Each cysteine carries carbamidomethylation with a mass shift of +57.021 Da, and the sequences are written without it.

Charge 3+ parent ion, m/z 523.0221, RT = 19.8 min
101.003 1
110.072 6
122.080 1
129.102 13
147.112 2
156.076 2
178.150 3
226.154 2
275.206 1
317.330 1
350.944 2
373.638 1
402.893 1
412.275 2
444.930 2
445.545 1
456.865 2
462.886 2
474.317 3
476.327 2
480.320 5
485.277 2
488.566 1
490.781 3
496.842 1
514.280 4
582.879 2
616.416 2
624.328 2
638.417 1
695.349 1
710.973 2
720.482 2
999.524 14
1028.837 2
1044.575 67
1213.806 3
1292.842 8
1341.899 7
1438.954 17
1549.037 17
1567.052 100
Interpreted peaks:
y1	147.112
y2	275.206
y6	616.416
y12	1213.806
y13	1341.899
y14	1438.954
y14+++	480.320
b2	226.154
b8++	412.275
b9++	476.327
b12++	582.879
b13	1292.842
b14++	710.973
y1-H2O	129.102
b13-NH3++	638.417
precursor	1567.052
Rank 1: KPKAAKAKKAAAKKK (99%)
PTMs: none
Formula: C71H135N23O16
Calculated mass: 1566.0457 Da
Share of listed intensity explained: 53%
Order not fixed by the main ion series: A4-K8

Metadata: The biological material was derived from Homo sapiens. Immunopeptidomics of the Jurkat T-cell leukemia line, in which HLA class I peptides were isolated after cell lysis with different detergents at concentrations above or below their critical micelle concentration. The data serve to test a computational pipeline that refines peptide-spectrum assignment using the HLA allele binding specificities of the cell line. Was there a digestion step? No, the peptides were measured without protease treatment. Measured on Orbitrap Fusion Lumos.